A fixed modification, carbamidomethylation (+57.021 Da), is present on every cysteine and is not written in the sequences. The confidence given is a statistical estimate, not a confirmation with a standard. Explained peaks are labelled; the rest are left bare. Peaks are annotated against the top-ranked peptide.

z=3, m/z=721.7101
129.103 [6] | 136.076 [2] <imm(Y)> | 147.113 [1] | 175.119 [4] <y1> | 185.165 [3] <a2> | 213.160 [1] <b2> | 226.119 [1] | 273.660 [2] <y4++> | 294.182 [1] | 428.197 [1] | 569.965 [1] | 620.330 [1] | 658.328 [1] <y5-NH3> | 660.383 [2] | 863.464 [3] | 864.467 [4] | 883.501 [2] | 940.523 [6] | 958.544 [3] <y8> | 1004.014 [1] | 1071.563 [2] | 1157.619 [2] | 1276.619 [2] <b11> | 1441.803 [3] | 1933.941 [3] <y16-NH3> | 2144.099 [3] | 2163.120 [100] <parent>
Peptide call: VLN(+0.98)ETRAQYEALVETNRR
Match probability: 0.60
Other contenders: VLNETRAQ(+0.98)YEALVETNRR - 0.25
Observed mass: 2162.108 Da

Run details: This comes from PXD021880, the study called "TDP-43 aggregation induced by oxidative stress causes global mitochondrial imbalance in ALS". Sample origin: Mus musculus. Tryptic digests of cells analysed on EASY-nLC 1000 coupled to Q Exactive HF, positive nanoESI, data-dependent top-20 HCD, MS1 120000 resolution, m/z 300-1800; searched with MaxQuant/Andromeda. The protease used was trypsin. The instrument used was Q Exactive HF. Peaks come from MaxQuant's processed lists, in which most multiply charged fragments are given as 1+.